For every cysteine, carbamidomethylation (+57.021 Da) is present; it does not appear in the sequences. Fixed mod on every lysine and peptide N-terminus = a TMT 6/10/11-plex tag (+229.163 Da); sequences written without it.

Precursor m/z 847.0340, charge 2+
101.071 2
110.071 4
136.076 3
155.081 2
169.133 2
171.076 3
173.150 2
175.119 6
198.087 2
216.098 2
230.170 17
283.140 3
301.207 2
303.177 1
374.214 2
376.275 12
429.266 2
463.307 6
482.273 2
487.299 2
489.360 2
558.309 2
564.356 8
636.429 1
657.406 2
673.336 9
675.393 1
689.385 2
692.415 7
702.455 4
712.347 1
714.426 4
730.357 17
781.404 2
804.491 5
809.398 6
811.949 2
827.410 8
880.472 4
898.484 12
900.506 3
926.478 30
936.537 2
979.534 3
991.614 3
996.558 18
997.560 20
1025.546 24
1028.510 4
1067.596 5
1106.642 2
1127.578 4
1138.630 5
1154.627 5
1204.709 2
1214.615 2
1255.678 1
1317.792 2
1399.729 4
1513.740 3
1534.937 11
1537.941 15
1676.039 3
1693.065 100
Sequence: KDLQNFLK [90%]
PTMs: only the fixed ones | Chemical formula: C70[13C]12H136N15[15N]3O19 | Calculated monoisotopic mass: 1692.0543 Da | Precursor error: -0.5 ppm | Matched intensity: 33% | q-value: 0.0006 | From protein: Protein S100-A9 (S100A9, P06702) | Species: Homo sapiens | Measured neutral mass: 1692.053 Da
Labelled peaks: 1693.065 precursor; 230.170 tag ion; 376.275 y1; 702.455 b2; 991.614 y6; 1317.792 b7; 1204.709 b6; 101.071 imm. Q; 489.360 y2; 1106.642 y7; 636.429 y3

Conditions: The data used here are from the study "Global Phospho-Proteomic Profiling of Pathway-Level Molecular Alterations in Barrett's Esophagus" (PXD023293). The sample comes from Homo sapiens. Protease: trypsin. Instrument: Q Exactive HF-X. Fragment m/z values are singly charged equivalents where a charge could be assigned, and as recorded otherwise.